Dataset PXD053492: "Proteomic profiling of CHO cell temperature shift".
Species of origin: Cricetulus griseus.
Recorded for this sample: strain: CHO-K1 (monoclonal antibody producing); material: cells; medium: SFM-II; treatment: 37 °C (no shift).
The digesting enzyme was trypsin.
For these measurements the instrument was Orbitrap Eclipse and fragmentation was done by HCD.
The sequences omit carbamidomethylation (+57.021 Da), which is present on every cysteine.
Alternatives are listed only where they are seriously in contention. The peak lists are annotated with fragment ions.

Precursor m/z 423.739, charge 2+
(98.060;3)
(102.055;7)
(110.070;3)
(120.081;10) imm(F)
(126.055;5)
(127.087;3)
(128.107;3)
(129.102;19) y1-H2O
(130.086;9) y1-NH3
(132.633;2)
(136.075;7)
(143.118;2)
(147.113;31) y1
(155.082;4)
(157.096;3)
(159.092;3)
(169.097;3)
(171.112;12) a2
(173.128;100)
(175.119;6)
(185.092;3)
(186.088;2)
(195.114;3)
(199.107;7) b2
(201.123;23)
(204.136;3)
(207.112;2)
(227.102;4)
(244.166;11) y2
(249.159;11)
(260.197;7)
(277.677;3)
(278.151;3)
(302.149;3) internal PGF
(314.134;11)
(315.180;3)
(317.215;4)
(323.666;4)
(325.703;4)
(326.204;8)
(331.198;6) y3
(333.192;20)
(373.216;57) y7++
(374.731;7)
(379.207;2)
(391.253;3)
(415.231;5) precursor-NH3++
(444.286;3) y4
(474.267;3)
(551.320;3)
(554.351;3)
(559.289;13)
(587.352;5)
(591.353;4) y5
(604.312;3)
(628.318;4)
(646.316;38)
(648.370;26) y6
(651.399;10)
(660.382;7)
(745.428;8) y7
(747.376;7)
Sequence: TPGFISPK (99%)
Modified residues: none
Calculated mass: 845.4647 Da
Matched intensity: 36%
Bond coverage: 7 of 7
Order not shown by the fragments: none